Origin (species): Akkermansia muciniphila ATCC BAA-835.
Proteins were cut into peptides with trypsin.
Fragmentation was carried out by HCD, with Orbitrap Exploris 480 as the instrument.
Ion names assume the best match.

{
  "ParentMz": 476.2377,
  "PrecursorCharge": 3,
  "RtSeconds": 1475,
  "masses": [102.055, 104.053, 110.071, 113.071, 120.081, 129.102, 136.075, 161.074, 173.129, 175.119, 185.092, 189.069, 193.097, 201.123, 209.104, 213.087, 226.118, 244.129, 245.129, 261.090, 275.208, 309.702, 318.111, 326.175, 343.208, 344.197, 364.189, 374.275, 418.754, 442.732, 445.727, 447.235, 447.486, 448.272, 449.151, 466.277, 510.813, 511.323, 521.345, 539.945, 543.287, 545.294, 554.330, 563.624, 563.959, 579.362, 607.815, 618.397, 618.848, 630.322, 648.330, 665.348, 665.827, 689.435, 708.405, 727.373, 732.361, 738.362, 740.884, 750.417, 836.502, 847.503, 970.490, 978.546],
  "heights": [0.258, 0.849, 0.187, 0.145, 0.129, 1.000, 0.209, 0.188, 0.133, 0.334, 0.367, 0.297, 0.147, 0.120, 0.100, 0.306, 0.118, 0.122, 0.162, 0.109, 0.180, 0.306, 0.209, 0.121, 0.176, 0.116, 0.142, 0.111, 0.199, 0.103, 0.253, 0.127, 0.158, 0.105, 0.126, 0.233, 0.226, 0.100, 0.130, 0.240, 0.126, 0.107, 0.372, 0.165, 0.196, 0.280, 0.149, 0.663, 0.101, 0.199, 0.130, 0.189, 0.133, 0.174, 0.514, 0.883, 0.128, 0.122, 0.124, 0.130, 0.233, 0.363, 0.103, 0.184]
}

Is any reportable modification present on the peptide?
No.

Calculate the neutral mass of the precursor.
Result 1425.691 Da; calc: (m/z − 1.00728) × 3.

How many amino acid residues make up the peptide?
Peptide length = 13 residues.

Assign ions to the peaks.
275.208 y(2); 374.275 y(3); 521.345 y(4); 618.397 y(5); 309.702 y(5)++; 689.435 y(6); 847.503 y(8); 978.546 y(9); 648.330 y(12)++; 189.069 b(2); 449.151 b(4); 129.102 y(1)-H2O; 545.294 y(10)-H2O++; 161.074 a(2); 318.111 internal GME; 344.197 internal PFV; 102.055 imm E; 104.053 imm M; 120.081 imm F

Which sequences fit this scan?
{"MGMEMGTAPFVKK": 0.90}

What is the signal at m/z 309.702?
m/z 309.702 corresponds to y(5)++, i.e. the last 5 residues (PFVKK), charge 2+.

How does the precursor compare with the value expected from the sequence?
m/z (calc) = 476.2346; error = +6.6 ppm.

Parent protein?
Glycosyl transferase family 51 (Amuc_2122, B2UPQ3), residues 476 to 488.